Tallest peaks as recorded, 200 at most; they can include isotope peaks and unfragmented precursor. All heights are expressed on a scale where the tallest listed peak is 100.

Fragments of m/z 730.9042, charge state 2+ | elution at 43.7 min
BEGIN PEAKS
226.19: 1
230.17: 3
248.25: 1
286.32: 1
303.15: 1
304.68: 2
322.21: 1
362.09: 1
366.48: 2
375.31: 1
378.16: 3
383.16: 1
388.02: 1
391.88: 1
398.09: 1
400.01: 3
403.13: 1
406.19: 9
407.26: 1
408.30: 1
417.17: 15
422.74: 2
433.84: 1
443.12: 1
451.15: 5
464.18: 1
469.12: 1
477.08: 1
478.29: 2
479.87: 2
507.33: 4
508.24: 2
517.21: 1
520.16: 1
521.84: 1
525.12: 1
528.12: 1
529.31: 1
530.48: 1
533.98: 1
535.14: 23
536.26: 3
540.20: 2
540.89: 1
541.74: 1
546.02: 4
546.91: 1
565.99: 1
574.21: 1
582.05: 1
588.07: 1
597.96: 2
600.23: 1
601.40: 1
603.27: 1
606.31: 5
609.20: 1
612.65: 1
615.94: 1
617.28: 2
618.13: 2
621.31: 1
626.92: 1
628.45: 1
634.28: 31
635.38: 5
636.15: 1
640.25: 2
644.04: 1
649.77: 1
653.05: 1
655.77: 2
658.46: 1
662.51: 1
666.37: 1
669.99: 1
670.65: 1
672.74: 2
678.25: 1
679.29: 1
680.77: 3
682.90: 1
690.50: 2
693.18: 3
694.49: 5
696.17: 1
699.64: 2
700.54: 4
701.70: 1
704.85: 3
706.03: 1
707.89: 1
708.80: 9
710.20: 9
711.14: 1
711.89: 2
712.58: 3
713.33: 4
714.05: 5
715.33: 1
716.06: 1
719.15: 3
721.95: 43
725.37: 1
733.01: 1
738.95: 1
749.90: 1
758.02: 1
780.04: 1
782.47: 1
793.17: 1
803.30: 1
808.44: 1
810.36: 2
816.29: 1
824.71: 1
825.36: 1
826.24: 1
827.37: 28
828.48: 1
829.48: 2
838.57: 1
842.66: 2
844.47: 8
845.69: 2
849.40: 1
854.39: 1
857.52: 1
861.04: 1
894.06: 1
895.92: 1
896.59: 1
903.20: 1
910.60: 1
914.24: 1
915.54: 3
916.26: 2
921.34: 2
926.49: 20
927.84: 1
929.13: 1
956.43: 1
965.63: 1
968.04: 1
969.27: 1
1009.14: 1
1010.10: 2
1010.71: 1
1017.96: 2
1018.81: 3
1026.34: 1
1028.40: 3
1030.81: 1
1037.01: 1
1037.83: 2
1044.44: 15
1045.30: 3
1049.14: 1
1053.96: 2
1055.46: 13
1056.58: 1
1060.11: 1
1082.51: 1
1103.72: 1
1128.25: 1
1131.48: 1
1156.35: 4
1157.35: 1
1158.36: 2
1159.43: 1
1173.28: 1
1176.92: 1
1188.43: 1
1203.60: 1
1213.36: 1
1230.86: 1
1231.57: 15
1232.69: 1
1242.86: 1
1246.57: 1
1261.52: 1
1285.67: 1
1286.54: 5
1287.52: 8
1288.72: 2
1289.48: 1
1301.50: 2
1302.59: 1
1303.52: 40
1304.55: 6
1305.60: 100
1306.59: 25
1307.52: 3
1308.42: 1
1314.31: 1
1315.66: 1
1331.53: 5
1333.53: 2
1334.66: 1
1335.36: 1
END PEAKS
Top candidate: [TMTpro]-TEVPLAENQR - secure, 99%
Modifications: a TMTpro tag on the N-terminus
Elemental formula: C56[13C]7H106N16[15N]2O21
Theoretical neutral mass: 1459.7955 Da
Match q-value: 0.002
Organism: Homo sapiens
Measured neutral mass: 1459.794 Da
Residues the ladder does not order: P4-L5, N8-Q9
Assignments:
378.16,a_1
406.19,b_1
407.26,b_1 M+1
417.17,y_3
507.33,a_2
535.14,b_2
536.26,b_2 M+1
606.31,a_3
634.28,b_3
635.38,b_3 M+1
721.95,prec-H2O++
827.37,y_7
828.48,y_7 M+1
844.47,b_5
915.54,b_6
926.49,y_8
1044.44,b_7
1045.30,b_7 M+1
1055.46,y_9
1056.58,y_9 M+1
1286.54,b_9

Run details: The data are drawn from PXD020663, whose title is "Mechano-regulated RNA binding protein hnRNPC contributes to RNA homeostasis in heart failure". In terms of species, the sample is from Homo sapiens. The study asks how extracellular matrix remodelling in heart failure changes the RNA-binding protein hnRNPC, its localisation to the sarcomeric Z-disk, and alternative splicing. The proteomics part uses hnRNPC immunoprecipitation and TMT-labelled quantitative proteomics. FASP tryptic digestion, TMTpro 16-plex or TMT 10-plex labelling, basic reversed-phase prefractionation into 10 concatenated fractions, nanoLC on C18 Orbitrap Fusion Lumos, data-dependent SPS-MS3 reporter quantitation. Digestion of the proteins employed trypsin. Instrument: Orbitrap Fusion Lumos; fragmentation: CID. Fragment m/z values are accurate only to about 0.5.